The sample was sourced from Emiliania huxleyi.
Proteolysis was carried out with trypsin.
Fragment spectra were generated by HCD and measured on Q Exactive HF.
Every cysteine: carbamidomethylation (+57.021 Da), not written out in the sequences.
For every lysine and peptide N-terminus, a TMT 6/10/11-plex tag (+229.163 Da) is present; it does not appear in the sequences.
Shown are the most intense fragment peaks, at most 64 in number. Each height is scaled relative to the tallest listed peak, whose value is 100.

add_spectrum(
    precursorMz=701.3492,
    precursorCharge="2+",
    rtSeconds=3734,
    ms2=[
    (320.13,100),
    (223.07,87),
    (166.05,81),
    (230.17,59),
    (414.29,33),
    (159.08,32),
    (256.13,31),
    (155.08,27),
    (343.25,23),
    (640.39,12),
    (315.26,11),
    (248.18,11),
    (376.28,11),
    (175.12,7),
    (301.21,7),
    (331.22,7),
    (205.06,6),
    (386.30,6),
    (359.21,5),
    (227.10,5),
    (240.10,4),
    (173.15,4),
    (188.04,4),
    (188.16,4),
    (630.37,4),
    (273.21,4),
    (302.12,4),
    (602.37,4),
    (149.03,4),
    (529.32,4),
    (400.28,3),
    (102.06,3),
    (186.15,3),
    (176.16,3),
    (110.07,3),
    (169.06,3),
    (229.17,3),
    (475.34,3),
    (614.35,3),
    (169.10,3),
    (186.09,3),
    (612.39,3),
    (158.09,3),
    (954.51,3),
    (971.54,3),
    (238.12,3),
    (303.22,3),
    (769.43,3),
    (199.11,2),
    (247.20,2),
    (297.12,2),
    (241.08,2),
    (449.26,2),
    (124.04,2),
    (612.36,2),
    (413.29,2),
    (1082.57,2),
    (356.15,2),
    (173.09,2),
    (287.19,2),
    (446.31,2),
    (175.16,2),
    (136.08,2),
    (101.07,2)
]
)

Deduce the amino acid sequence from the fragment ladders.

Precursor (2+) at m/z 701.3492: neutral mass 1400.684 Da.

y series (read from the C-terminus; start 19.018, water plus a proton):
y1 166.05: +147.03 = M(+15.99)
y2 223.07: +57.02 = G
y3 320.13: +97.06 = P
From the last y ion to the intact peptide (MH+): 1081.56 = a stretch that the mass alone does not identify

b ions read from the N-terminal end; the starting point is a proton (1.007):
b1 343.25: +342.24 = L/I with the terminal +229.16
b2 414.29: +71.04 = A
b4 640.39: +226.10 = a gap (could be E + P, in either order)
b5 769.43: +129.04 = E
b7 954.51: +185.08 = a gap (could be A + N, or G + Q, in either order)
b8 1082.57: +128.06 = Q
End of the b ladder to MH+ - H2O: 301.11 = a gap (could be D + W, in either order)

Together the steps give LA[226.10 Da]E[185.08 Da]QPGM[Oxidation], with each open stretch written as its mass. I and L are not distinguished.

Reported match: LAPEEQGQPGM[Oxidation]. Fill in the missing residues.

226.10 Da is PE, whose residues add up to 226.095.
185.08 Da is QG, whose residues add up to 185.080.
The whole peptide comes to 1400.681 Da, against 1400.684 measured.

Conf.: 99%
Marked peaks: 166.05 (y1) | 223.07 (y2) | 320.13 (y3) | 343.25 (b1) | 414.29 (b2) | 640.39 (b4) | 769.43 (b5) | 954.51 (b7) | 1082.57 (b8) | 159.08 (y2-64) | 205.06 (y2-18) | 256.13 (y3-64) | 302.12 (y3-18) | 315.26 (a1) | 386.30 (a2) | 612.39 (a4) | 155.08 (internal PG) | 158.09 (internal QG-28) | 169.10 (internal AP) | 186.09 (internal QG) | 199.11 (internal PE-28) | 227.10 (internal PE) | 356.15 (internal PEE) | 101.07 (immonium Q) | 102.06 (immonium E) | 230.17 (tag ion)